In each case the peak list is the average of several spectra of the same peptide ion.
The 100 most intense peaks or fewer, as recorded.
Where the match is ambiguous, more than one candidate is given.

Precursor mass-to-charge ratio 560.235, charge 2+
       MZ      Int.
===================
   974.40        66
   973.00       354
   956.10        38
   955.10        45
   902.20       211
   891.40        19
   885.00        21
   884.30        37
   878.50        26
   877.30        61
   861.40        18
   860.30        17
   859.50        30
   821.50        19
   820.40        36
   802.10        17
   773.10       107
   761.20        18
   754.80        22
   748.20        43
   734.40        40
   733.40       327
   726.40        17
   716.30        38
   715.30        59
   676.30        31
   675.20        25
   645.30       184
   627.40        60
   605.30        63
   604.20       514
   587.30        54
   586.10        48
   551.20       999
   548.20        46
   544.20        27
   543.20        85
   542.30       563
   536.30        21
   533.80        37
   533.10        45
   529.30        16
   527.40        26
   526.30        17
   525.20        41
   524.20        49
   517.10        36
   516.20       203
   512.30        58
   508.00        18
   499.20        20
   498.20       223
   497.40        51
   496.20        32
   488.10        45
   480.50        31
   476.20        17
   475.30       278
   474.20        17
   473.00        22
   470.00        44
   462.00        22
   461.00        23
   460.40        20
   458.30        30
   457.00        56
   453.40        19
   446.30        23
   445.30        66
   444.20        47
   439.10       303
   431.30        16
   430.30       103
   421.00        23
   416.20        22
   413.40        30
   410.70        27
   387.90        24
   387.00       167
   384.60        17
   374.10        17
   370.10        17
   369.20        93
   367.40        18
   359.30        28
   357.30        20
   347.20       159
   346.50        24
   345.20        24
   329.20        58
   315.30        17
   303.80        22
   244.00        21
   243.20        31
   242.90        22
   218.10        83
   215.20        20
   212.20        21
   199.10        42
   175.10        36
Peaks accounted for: 218.10 -> y2+; 242.90 -> b2+; 347.20 -> y3+; 369.20 -> b4-H2O+; 387.00 -> b4+; 387.90 -> b4+ M+1; 430.30 -> y8-H2O++; 439.10 -> y8++; 475.30 -> y4+; 476.20 -> y4+ M+1; 498.20 -> b5-H2O+; 516.20 -> b5+; 517.10 -> b5+ M+1; 551.20 -> precursor-H2O++; 604.20 -> y5+; 605.30 -> y5+ M+1; 645.30 -> b6+; 715.30 -> y6-H2O+; 733.40 -> y6+; 734.40 -> y6+ M+1; 773.10 -> b7+; 820.40 -> y7+; 821.50 -> y7+ M+1; 877.30 -> y8+; 884.30 -> b8-H2O+; 902.20 -> b8+; 973.00 -> b9+
Peptide matches:
1. Q(-17.03)MGSEEQEAK [99%]
Modifications: cyclisation to pyroglutamate on Q1
Intensity explained: 63%

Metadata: Sample from Escherichia coli. Fragment ions were generated by CID. Fragment tolerance: 0.5 m/z.